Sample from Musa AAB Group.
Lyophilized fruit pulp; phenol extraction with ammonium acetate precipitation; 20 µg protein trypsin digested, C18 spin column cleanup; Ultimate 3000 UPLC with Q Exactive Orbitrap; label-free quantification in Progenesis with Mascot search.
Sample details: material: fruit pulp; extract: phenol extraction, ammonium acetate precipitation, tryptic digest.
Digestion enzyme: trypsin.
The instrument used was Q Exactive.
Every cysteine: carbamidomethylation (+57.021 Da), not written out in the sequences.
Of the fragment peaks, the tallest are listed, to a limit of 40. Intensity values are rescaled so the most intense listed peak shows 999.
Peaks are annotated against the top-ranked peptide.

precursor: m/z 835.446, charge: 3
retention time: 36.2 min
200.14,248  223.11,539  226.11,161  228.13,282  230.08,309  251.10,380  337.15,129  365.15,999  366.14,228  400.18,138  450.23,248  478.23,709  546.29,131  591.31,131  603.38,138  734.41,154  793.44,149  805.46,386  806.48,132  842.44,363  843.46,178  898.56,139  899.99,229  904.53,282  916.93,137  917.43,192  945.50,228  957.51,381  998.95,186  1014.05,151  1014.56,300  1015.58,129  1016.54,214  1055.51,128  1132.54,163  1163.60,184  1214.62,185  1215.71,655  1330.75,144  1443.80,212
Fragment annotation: 200.14 = int. NL-CO | 223.11 = a2 | 228.13 = int. NL | 230.08 = int. DGG | 251.10 = b2 | 337.15 = a3 | 365.15 = b3 | 450.23 = a4 | 478.23 = b4 | 591.31 = b5 | 603.38 = y5 | 793.44 = y15^2+ | 805.46 = y7 | 899.99 = y18^2+ | 904.53 = y8 | 957.51 = y19^2+ | 1014.05 = y20^2+ | 1014.56 = y20^2+ iso1 | 1215.71 = y11 | 1443.80 = y13
Best match: SYNLIDGGVAANNPTLVAMSQIKK [probable]
Modified residues: none; Molecular formula: C109H182N30O35S; Calculated mass: 2503.3105 Da; Intensity explained: 66%; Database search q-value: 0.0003; Observed mass: 2503.316 Da; Stretches of unproven order: S1-Y2, G7-V9, P14-L16, A18-M19, S20-K24